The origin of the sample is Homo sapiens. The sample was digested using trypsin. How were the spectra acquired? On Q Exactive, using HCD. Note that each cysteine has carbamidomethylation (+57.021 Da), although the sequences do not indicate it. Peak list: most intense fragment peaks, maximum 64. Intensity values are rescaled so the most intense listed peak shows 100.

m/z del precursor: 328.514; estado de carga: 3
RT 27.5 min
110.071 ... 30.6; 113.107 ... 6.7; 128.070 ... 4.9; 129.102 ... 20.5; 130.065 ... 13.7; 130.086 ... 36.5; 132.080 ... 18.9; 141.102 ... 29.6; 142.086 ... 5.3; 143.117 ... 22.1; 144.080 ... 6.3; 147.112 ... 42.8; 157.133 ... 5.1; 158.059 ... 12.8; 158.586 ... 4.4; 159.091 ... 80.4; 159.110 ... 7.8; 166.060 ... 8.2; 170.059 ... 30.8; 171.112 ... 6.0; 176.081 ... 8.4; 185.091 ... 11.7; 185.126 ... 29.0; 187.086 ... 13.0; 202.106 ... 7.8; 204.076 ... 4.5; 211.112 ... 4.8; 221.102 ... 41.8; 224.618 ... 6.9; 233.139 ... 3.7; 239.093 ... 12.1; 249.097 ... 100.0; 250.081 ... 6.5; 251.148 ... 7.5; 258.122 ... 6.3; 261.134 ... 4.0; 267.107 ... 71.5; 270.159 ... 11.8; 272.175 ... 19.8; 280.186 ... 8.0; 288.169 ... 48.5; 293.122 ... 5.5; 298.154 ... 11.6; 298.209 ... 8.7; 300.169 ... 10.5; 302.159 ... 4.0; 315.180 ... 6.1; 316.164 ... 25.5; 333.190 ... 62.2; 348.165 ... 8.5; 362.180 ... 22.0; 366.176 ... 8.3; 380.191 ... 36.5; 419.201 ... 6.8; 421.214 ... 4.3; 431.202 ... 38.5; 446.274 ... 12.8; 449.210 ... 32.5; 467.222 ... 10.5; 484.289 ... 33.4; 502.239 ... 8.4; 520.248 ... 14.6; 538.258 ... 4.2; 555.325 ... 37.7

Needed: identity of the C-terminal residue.
Lysine, written K.

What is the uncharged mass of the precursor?
Mass (neutral) 982.520 Da, computed as (m/z − 1.00728) × 3.

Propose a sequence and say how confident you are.
1. EHLSALWK [99%]

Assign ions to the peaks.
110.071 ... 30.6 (imm. H); 113.107 ... 6.7 (unassigned); 128.070 ... 4.9 (unassigned); 129.102 ... 20.5 (y1-18); 130.065 ... 13.7 (unassigned); 130.086 ... 36.5 (y1-17); 132.080 ... 18.9 (unassigned); 141.102 ... 29.6 (unassigned); 142.086 ... 5.3 (unassigned); 143.117 ... 22.1 (unassigned); 144.080 ... 6.3 (unassigned); 147.112 ... 42.8 (y1); 157.133 ... 5.1 (internal-AL-28); 158.059 ... 12.8 (unassigned); 158.586 ... 4.4 (y2-17^2); 159.091 ... 80.4 (imm. W); 159.110 ... 7.8 (unassigned); 166.060 ... 8.2 (unassigned); 170.059 ... 30.8 (unassigned); 171.112 ... 6.0 (unassigned); 176.081 ... 8.4 (unassigned); 185.091 ... 11.7 (unassigned); 185.126 ... 29.0 (internal-AL); 187.086 ... 13.0 (unassigned); 202.106 ... 7.8 (unassigned); 204.076 ... 4.5 (unassigned); 211.112 ... 4.8 (unassigned); 221.102 ... 41.8 (unassigned); 224.618 ... 6.9 (unassigned); 233.139 ... 3.7 (unassigned); 239.093 ... 12.1 (unassigned); 249.097 ... 100.0 (b2-18); 250.081 ... 6.5 (unassigned); 251.148 ... 7.5 (internal-HL); 258.122 ... 6.3 (unassigned); 261.134 ... 4.0 (unassigned); 267.107 ... 71.5 (b2); 270.159 ... 11.8 (unassigned); 272.175 ... 19.8 (internal-LW-28); 280.186 ... 8.0 (unassigned); 288.169 ... 48.5 (unassigned); 293.122 ... 5.5 (unassigned); 298.154 ... 11.6 (unassigned); 298.209 ... 8.7 (unassigned); 300.169 ... 10.5 (internal-LW); 302.159 ... 4.0 (unassigned); 315.180 ... 6.1 (y2-18); 316.164 ... 25.5 (y2-17); 333.190 ... 62.2 (y2); 348.165 ... 8.5 (unassigned); 362.180 ... 22.0 (b3-18); 366.176 ... 8.3 (unassigned); 380.191 ... 36.5 (b3); 419.201 ... 6.8 (unassigned); 421.214 ... 4.3 (unassigned); 431.202 ... 38.5 (unassigned); 446.274 ... 12.8 (y3); 449.210 ... 32.5 (b4-18); 467.222 ... 10.5 (b4); 484.289 ... 33.4 (unassigned); 502.239 ... 8.4 (unassigned); 520.248 ... 14.6 (b5-18); 538.258 ... 4.2 (b5); 555.325 ... 37.7 (unassigned)